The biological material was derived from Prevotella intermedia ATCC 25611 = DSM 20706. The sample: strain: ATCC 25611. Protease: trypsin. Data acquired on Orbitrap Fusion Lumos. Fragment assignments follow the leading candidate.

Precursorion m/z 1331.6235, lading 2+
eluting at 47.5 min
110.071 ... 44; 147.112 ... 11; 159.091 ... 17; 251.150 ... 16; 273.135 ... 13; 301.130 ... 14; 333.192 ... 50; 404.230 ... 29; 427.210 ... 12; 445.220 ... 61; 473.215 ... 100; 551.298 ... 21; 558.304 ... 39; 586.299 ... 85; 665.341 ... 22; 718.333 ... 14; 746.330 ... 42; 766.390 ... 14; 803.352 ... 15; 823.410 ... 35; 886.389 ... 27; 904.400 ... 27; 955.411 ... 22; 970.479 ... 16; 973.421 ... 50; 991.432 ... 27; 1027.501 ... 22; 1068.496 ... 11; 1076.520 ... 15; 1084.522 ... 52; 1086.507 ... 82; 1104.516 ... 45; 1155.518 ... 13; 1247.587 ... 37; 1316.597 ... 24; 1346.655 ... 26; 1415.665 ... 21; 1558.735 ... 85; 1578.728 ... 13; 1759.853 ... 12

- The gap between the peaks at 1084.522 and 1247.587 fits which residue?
  Between the peaks lies a gap of 163.065, matching tyrosine (Y), for which the residue mass is 163.063.

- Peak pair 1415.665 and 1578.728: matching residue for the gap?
  The difference is 163.063, which corresponds to tyrosine (Y), residue mass 163.063.

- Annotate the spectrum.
  147.112 -> y1, 333.192 -> y2, 404.230 -> y3, 551.298 -> y4, 665.341 -> y5, 766.390 -> y6, 823.410 -> y7, 970.479 -> y8, 1027.501 -> y9, 1084.522 -> y10, 1247.587 -> y11, 1346.655 -> y12, 1558.735 -> y14, 473.215 -> b4, 586.299 -> b5, 746.330 -> b6, 803.352 -> b7, 904.400 -> b8, 991.432 -> b9, 1104.516 -> b10, 1316.597 -> b12, 1415.665 -> b13, 1578.728 -> b14, 886.389 -> b8-H2O, 973.421 -> b9-H2O, 1086.507 -> b10-H2O, 445.220 -> a4, 558.304 -> a5, 718.333 -> a6, 1076.520 -> a10, 251.150 -> int HL, 273.135 -> int YH-CO, 301.130 -> int YH, 110.071 -> Imm-H, 159.091 -> Imm-W

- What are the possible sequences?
  ATYHLC(cam)GTSLPDVYGGFGTNFAWK
How sure: 99%